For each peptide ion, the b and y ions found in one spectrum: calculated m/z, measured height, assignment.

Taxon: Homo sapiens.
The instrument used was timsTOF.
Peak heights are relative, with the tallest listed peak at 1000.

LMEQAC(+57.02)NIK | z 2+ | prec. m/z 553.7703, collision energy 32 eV
993.449 <371> y8
862.409 <742> y7
733.366 <1000> y6
733.301 <584> b6
605.308 <551> y5
534.270 <652> y4
374.240 <843> y3

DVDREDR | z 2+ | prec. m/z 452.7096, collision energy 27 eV
730.300 <439> b6
690.317 <88> y5
615.273 <352> b5
575.290 <360> y4
486.231 <260> b4
419.188 <1000> y3
290.146 <314> y2

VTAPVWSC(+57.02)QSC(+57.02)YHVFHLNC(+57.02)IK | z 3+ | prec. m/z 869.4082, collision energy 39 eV
1168.032 <763> y18^2
1167.609 <165> y9
1119.506 <464> y17^2
1069.972 <763> y16^2
976.932 <855> y15^2
933.416 <959> y14^2
931.482 <1000> y7
789.371 <93> y12^2
784.413 <392> y6
745.855 <103> y11^2
654.361 <495> b6
647.354 <598> y5
468.282 <990> b5
369.213 <866> b4

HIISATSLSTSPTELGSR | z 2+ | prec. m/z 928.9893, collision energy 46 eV
1335.675 <328> y13
1147.595 <1000> y11
1098.579 <160> b11
1034.511 <294> y10
947.479 <76> y9
910.499 <336> b9
823.467 <386> b8
759.400 <219> y7
710.383 <437> b7
522.303 <244> b5
432.257 <445> y4
364.234 <597> b3
251.150 <756> b2

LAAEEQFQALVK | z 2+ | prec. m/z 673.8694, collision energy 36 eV
1233.647 <545> y11
1162.610 <406> y10
1091.573 <228> y9
962.531 <521> y8
917.436 <463> b8
833.488 <285> y7
789.378 <366> b7
705.429 <610> y6
642.309 <984> b6
558.361 <1000> y5
514.251 <244> b5
430.302 <634> y4
385.208 <854> b4
256.166 <748> b3
185.128 <496> b2

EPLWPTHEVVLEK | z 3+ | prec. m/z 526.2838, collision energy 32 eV
1051.578 <550> y9
954.525 <490> y8
853.478 <890> y7
716.419 <500> y6
587.376 <540> y5
526.293 <1000> y9^2
526.266 <620> b4
488.308 <580> y4
477.766 <830> y8^2

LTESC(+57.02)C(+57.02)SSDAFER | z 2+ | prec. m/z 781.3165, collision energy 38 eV
1347.494 <217> y11
1218.451 <688> y10
1131.419 <481> y9
1111.403 <708> b10
1040.366 <340> b9
971.389 <387> y8
811.358 <472> y7
751.275 <443> b6
724.326 <1000> y6
637.294 <406> y5
591.244 <679> b5
522.267 <576> y4
451.230 <783> y3
431.214 <557> b4